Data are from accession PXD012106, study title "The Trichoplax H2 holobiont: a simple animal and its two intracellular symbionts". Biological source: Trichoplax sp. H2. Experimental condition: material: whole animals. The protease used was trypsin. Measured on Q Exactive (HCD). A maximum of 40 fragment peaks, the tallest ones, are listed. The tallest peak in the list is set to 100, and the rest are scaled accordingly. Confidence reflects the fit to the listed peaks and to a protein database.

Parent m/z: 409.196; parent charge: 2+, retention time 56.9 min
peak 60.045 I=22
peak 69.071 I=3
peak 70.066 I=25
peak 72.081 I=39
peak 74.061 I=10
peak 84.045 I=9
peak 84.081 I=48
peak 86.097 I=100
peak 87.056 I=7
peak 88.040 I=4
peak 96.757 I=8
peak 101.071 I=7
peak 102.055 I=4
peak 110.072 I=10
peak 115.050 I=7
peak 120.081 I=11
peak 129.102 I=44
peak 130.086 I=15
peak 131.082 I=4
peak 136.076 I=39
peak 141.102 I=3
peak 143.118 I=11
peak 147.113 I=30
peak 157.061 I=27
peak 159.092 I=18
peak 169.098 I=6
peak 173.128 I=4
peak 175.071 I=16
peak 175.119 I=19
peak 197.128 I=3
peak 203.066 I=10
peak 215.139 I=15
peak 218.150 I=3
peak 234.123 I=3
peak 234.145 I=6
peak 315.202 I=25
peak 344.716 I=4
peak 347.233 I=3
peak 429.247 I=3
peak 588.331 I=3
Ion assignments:
y1+: 147.113
y2+: 218.150
y3+: 315.202
y4+: 429.247
b2+: 203.066
y1-H2O+: 129.102
y1-NH3+: 130.086
a1+: 60.045
a2+: 175.071
Imm-P: 70.066
Imm-K-NH3: 84.081
Imm-N: 87.056
Imm-D: 88.040
Imm-W: 159.092
Peptide: SDWNPAK
Chance of being right: 98%
PTMs: none
Theoretical neutral mass: 816.3766 Da
Protein match: Peptidase S1 domain-containing protein (TRIADDRAFT_63971, B3RWR7)
Precursor neutral mass: 816.377 Da
Residues whose order the peaks leave open: S1-D2